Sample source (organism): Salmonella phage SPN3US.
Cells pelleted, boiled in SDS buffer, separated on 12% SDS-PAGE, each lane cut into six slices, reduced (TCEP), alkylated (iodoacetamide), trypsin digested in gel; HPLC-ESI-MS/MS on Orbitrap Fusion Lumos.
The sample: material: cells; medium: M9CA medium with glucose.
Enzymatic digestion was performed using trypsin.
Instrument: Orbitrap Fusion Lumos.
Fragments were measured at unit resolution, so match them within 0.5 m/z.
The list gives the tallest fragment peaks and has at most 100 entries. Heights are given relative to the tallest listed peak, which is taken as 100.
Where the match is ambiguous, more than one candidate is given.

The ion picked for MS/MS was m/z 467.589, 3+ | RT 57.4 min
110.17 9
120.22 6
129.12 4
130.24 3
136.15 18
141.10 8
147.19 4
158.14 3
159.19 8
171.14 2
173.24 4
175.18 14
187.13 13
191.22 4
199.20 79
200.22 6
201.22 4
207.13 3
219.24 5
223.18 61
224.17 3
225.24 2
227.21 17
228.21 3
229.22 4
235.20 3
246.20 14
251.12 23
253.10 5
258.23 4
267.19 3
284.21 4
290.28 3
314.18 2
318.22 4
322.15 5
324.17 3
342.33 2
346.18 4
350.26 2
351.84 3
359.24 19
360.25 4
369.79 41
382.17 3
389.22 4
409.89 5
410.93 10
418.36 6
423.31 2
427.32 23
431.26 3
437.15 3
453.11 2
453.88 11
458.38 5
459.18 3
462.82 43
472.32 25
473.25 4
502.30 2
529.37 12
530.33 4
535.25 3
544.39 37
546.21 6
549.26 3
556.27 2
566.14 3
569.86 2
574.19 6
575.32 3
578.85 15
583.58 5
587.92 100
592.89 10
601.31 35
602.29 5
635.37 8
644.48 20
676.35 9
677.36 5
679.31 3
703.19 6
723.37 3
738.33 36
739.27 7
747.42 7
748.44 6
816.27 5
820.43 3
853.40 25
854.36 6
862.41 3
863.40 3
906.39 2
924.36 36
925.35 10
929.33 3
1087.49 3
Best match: LLSYADHELLAR
Confidence: secure, 99%
Modifications: none
Monoisotopic mass: 1399.7460 Da
Share of listed intensity explained: 62%
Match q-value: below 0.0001
From protein: Uncharacterized protein (SPN3US_0052, G5DEE5)
Residues: 150-161
Organism: Salmonella phage
Measured neutral mass: 1399.745 Da
Assigned peaks: y1 +R 175.18; y2 +A 246.20; y3 +L 359.24; y4 +L 472.32; y5 +E 601.31; y6 +H 738.33; y6++ 369.79; y7 +D 853.40; y7++ 427.32; y8 +A 924.36; y8++ 462.82; y9 +Y 1087.49; y9++ 544.39; y10++ +S 587.92; y11++ +L 644.48; b2 +LL 227.21; b3 +S 314.18; b8 929.33; y8-H2O++ 453.88; a2 199.20; Imm-H 110.17; Imm-Y 136.15; y3 13C 360.25; y4 13C 473.25; y5 13C 602.29; y6 13C 739.27; y7 13C 854.36; y8 13C 925.35